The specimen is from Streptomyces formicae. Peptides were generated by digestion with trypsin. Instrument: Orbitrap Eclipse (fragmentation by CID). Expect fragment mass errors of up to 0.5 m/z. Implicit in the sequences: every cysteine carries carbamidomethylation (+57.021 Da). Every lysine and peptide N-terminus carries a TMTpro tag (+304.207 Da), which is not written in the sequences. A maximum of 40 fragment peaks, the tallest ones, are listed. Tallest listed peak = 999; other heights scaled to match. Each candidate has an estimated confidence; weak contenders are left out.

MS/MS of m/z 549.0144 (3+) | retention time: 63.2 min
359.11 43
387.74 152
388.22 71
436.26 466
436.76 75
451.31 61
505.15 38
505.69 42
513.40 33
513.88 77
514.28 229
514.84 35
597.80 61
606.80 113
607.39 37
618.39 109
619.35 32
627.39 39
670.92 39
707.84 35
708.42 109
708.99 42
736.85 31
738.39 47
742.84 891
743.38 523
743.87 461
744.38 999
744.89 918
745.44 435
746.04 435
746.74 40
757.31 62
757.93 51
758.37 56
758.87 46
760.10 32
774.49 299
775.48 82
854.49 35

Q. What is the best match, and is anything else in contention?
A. SLLPRPPEK, 99%

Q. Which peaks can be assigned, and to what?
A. 451.31 = y1 | 774.49 = y4 | 387.74 = y4²⁺ | 514.28 = y6²⁺ | 627.39 = y8²⁺ | 618.39 = b3 | 436.26 = b5²⁺ | 597.80 = b8²⁺ | 619.35 = b3 M+1 | 775.48 = y4 M+1

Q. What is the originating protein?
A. DUF5667 domain-containing protein (KY5_4535c, A0A291QDM1), residues 284 to 292.

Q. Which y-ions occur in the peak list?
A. y1, y4, y6 and y8.

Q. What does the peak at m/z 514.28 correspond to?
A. The peak at m/z 514.28 comes from y6²⁺, that is, the last 6 residues (PRPPEK), charge 2+.